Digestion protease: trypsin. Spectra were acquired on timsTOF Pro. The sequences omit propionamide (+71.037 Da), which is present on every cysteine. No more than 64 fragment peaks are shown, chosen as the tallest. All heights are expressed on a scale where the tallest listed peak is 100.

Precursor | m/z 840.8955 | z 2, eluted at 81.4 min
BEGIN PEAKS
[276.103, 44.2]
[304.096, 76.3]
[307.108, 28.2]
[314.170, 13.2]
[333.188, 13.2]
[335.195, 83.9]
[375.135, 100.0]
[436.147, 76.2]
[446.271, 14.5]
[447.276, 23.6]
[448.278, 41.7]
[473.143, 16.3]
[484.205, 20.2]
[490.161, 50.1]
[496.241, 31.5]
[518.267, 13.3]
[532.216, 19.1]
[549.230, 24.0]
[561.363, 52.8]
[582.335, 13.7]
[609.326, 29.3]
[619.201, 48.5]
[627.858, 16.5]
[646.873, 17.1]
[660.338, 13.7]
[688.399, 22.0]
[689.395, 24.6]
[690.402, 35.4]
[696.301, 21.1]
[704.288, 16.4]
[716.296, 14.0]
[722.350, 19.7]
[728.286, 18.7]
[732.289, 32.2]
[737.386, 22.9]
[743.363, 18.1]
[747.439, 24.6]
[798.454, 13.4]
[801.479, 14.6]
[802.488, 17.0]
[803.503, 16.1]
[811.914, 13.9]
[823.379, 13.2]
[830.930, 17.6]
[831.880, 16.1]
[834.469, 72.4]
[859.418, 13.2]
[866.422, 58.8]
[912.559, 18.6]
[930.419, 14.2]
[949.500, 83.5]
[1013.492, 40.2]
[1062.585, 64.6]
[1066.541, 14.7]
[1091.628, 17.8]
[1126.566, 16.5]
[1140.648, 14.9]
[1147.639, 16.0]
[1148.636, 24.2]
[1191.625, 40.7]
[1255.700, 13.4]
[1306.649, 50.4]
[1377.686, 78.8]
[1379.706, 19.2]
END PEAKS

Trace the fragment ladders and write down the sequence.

The precursor appears at m/z 840.8955 with charge 2+; its neutral mass is 1679.776 Da.

y series, C-terminal residue first, counted from water plus a proton (19.018):
y 335.195: +316.177 = residues left unassigned
y 448.278: +113.083 = L/I
y 561.363: +113.085 = L/I
y 747.439: +186.076 = W
y 834.469: +87.030 = S
y 949.500: +115.031 = D
y 1062.585: +113.085 = L/I
y 1191.625: +129.040 = E
y 1306.649: +115.024 = D
y 1377.686: +71.037 = A
Last y ion to MH+: 303.10 = possibly C(+71.04) + E (order not shown)

Reading from the N-terminal end, the b series starts at a proton (1.007):
b2 304.096: +303.089 = possibly C(+71.04) + E (order not shown)
b3 375.135: +71.039 = A
b4 490.161: +115.026 = D
b5 619.201: +129.040 = E
b6 732.289: +113.088 = L/I

These steps get as far as <303.089>ADELDSWLL<316.177>, leaving the gaps open. Mass does not tell L from I, so L stands for either.

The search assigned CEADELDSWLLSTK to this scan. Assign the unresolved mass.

- C[Propionamide]E: calculated 303.089, observed 303.089
- STK: calculated 316.175, observed 316.177
The peptide's calculated mass is 1679.771 Da.

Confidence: 0.99
Annotated peaks:
a2 276.103
b2 304.096
y3 335.195
b3 375.135
y4 448.278
b4 490.161
y5 561.363
b5 619.201
a6 704.288
b6 732.289
y6 747.439
precursor-18(2+) 831.880
y7 834.469
y8 949.500
y9 1062.585
y10 1191.625
y11 1306.649
y12 1377.686